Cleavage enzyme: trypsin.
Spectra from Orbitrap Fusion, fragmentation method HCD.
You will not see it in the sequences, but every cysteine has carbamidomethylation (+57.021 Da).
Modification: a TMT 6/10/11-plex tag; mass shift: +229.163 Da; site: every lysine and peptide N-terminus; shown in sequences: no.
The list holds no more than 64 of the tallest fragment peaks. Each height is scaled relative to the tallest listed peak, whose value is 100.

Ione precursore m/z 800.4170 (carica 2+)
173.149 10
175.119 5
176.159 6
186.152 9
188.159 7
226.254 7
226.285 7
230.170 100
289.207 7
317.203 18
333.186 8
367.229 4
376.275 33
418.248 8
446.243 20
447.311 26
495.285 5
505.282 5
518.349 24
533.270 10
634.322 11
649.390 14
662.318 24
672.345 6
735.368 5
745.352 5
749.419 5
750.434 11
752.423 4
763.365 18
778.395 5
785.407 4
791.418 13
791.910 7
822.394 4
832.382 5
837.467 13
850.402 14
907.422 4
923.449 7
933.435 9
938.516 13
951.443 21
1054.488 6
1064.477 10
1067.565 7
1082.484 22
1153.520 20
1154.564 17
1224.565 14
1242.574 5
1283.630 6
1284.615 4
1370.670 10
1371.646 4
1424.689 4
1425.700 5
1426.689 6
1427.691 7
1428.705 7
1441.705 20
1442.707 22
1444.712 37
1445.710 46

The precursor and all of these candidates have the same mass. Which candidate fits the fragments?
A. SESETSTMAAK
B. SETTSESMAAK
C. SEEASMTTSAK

A, SESETSTMAAK.

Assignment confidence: near certain
Assigned peaks:
intact tag 230.170
a1 289.207
b1 317.203
y1 376.275
a2 418.248
b2 446.243
y2 447.311
a3 505.282
y3 518.349
b3 533.270
a4 634.322
y4 649.390
b4 662.318
a5 735.368
b5-H2O 745.352
y5 750.434
b5 763.365
p-H2O++ 791.418
p-NH3++ 791.910
b6-H2O 832.382
y6 837.467
b6 850.402
a7 923.449
b7-H2O 933.435
y7 938.516
b7 951.443
a8 1054.488
b8-H2O 1064.477
y8 1067.565
b8 1082.484
b9 1153.520
b10 1224.565
y10 1283.630